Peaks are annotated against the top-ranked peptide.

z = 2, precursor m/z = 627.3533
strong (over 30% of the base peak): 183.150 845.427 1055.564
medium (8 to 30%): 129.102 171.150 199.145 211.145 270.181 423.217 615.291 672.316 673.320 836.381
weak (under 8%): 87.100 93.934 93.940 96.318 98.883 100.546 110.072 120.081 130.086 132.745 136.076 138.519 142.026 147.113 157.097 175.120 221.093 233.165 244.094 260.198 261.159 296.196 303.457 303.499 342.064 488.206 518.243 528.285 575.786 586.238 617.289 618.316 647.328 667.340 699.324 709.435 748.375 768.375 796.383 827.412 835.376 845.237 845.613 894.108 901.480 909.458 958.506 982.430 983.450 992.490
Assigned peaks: y(1) +K 147.113, y(2) +L 260.198, y(5) +EEE 647.328, y(6) +T 748.375, y(7) +P 845.427, y(7)^2+ 423.217, y(8) +L 958.506, y(9) +P 1055.564, y(9)^2+ 528.285, b(2) +VV 199.145, b(3) +P 296.196, y(1)-18 129.102, y(1)-17 130.086, y(7)-18 827.412, a(2) 171.150, internal-PL-28 183.150, internal-PL 211.145, internal-PTEEE 586.238, internal-PTEEEL 699.324
Sequences that fit:
- VVPLPTEEELK | near certain
Modifications: none | Chemical formula: C57H96N12O19 | Theoretical neutral mass: 1252.6915 Da | Share of listed intensity explained: 65% | Order not fixed by the main ion series: none

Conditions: The sample derives from Drosophila melanogaster. The sample: material: cultured cells; medium: Schneider's Drosophila medium; time: 48 h. The digestion used trypsin. Fragmentation was carried out by HCD, with Q Exactive HF as the instrument.